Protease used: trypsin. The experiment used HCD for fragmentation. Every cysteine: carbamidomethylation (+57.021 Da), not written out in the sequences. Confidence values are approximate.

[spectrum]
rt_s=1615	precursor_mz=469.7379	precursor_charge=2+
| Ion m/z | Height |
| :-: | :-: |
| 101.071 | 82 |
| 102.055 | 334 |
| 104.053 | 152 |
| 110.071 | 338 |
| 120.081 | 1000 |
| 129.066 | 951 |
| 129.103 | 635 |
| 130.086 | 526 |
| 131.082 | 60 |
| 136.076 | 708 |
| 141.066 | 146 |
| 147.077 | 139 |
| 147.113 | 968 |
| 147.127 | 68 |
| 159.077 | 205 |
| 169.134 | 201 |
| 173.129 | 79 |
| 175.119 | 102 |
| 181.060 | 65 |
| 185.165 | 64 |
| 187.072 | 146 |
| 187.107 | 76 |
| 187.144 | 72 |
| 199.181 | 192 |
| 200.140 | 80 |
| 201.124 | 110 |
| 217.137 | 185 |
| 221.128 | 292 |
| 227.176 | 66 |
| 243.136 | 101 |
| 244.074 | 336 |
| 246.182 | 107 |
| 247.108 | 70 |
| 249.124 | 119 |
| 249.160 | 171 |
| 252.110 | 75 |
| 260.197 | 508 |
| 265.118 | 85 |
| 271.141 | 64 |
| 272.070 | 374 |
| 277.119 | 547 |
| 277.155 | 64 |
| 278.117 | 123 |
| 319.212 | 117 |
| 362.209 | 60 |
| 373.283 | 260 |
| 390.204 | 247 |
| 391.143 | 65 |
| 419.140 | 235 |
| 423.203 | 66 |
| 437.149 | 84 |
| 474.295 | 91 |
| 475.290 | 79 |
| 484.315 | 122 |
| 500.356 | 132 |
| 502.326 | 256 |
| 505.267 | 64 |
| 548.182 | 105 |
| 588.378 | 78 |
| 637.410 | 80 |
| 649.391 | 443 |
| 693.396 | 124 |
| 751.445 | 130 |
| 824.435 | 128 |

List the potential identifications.
* ECFEIIK | 99%

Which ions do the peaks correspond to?
y1 147.113; y2 260.197; y3 373.283; y4 502.326; y5 649.391; b3 437.149; y1-H2O 129.103; y1-NH3 130.086; y4-H2O 484.315; b2-H2O 272.070; b3-H2O 419.140; b4-H2O 548.182; a1 102.055; int FEI 390.204; F immonium 120.081

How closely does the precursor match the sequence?
The calculated value is m/z 469.7362, and the resulting error is +3.6 ppm.